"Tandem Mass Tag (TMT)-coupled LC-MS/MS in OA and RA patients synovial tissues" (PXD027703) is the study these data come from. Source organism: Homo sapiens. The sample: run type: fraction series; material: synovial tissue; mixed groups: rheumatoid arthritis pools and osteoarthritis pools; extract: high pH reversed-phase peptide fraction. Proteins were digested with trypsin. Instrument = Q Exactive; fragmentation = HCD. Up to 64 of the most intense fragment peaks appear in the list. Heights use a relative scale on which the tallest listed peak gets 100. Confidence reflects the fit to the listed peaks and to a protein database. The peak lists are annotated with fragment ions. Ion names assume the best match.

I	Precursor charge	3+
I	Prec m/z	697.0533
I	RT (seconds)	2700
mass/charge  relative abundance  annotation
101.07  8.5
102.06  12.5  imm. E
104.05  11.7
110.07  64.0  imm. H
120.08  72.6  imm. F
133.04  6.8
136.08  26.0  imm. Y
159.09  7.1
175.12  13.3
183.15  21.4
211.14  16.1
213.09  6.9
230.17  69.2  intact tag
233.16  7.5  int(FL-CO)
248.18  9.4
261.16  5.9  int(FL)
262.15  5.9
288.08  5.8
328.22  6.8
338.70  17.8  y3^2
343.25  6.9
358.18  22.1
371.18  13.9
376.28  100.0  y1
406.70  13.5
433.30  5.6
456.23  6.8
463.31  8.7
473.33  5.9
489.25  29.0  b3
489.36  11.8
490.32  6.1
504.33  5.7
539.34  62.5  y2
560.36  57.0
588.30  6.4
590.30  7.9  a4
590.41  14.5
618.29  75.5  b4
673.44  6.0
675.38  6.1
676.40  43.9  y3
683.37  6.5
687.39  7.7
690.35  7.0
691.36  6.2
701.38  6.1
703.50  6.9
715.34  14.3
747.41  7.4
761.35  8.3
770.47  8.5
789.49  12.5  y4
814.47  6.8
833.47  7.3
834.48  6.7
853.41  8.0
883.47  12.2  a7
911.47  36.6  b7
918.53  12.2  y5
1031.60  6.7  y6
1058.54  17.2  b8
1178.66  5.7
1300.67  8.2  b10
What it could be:
* [TMT6plex]-GSDEPPVFLEIHYK[TMT6plex] (prob. 99%)
Formula: C92[13C]8H151N19[15N]2O27
Monoisotopic mass: 2088.1297 Da
Precursor error: +4.0 ppm
Explained intensity: 62%
Bonds covered: 9 of 13
Source protein: Cytosol aminopeptidase (LAP3, P28838)
Precursor neutral mass: 2088.138 Da
Order not shown by the fragments: G1-D3, P5-V7